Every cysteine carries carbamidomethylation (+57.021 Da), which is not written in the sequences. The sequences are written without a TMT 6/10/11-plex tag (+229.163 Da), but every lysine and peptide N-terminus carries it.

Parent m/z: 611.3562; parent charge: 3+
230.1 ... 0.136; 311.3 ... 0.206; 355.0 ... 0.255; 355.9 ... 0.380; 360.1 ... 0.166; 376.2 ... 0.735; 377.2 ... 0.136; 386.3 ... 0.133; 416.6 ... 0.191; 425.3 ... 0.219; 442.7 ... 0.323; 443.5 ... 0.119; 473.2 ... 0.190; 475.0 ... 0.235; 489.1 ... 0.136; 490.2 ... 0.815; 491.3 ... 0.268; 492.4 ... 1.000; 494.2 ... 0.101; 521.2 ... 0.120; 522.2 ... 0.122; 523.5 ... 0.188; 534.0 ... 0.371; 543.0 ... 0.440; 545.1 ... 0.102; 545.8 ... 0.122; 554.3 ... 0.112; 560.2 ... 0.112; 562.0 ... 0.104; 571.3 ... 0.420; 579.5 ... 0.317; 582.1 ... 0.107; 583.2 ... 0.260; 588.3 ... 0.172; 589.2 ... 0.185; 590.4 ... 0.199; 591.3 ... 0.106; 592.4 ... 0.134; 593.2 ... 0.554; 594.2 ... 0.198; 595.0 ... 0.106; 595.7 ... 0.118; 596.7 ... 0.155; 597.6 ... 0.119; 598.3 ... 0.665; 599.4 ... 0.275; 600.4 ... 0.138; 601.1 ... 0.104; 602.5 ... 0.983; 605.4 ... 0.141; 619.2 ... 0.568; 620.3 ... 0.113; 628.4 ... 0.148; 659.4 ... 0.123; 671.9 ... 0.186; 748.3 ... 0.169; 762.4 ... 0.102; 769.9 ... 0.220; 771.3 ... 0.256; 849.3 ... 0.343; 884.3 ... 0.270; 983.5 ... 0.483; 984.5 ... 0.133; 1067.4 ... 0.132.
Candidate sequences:
1) LGGSNILVTEENK, probability 0.99
Modified residues: only the fixed ones
Formula: C74[13C]8H140N18[15N]2O26
Matched intensity: 46%
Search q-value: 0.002
From protein: NEDD4-like E3 ubiquitin-protein ligase WWP1 (WWP1, Q9H0M0)
Position in protein: 741-753
Species: Homo sapiens
Observed mass: 1831.047 Da
Residues the ladder does not order: L1-I6
Peak assignments: 376.2 y1, 490.2 y2, 619.2 y3, 748.3 y4, 849.3 y5, 425.3 y5^2, 771.3 b6, 386.3 b6^2, 884.3 b7, 442.7 b7^2, 983.5 b8, 492.4 b8^2, 543.0 b9^2, 671.9 b11^2, 598.3 b10-H2O^2, 605.4 prec-H2O^3, 377.2 y1 M+1, 491.3 y2 M+1, 620.3 y3 M+1, 984.5 b8 M+1

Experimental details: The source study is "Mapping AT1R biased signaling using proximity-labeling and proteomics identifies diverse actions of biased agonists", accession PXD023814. Sampled organism(s): Homo sapiens. Recorded for this sample: material: cells (streptavidin-enriched proximity-labeled proteins); genotype: doxycycline-inducible AT1R-APEX overexpression; extract: biotin-streptavidin enrichment; method: TMT multiplexed labeling, Orbitrap. Protease for the digest: trypsin. Precursor fragmentation: CID. Low-resolution MS/MS; allow 0.5 m/z on fragment masses.